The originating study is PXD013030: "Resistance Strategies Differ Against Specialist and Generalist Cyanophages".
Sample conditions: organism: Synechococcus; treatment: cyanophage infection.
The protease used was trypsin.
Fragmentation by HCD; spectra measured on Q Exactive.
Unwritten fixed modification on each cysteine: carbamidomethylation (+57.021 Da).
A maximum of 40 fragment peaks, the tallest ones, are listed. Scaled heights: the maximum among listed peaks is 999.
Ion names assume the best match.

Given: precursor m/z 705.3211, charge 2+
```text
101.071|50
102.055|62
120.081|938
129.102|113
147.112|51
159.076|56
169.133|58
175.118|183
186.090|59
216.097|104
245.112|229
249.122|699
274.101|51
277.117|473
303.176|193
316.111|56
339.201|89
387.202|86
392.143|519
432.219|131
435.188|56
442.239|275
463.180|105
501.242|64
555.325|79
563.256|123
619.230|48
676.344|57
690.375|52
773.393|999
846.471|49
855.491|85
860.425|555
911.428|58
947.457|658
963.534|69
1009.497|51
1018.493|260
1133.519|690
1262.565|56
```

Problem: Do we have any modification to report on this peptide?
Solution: Nope.

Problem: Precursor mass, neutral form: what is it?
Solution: Evaluating 2 × (m/z − 1.00728) gives 1408.628 Da.

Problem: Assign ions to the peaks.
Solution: 175.118 is y1 +R | 303.176 is y2 +Q | 432.219 is y3 +E | 563.256 is y4 +M | 676.344 is y5 +L | 773.393 is y6 +P | 387.202 is y6 2+ | 860.425 is y7 +S | 947.457 is y8 +S | 1018.493 is y9 +A | 1133.519 is y10 +D | 1262.565 is y11 +E | 277.117 is b2 +FE | 392.143 is b3 +D | 463.180 is b4 +A | 501.242 is y9-NH3 2+ | 619.230 is b6-H2O | 249.122 is a2 | 435.188 is a4 | 159.076 is AS internal | 274.101 is DAS internal | 316.111 is EDA internal | 101.071 is imm Q | 102.055 is imm E | 120.081 is imm F

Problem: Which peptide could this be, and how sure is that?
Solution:
1) FEDASSPLMEQR (99%)

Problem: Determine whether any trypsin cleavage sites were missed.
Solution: No missed cleavages.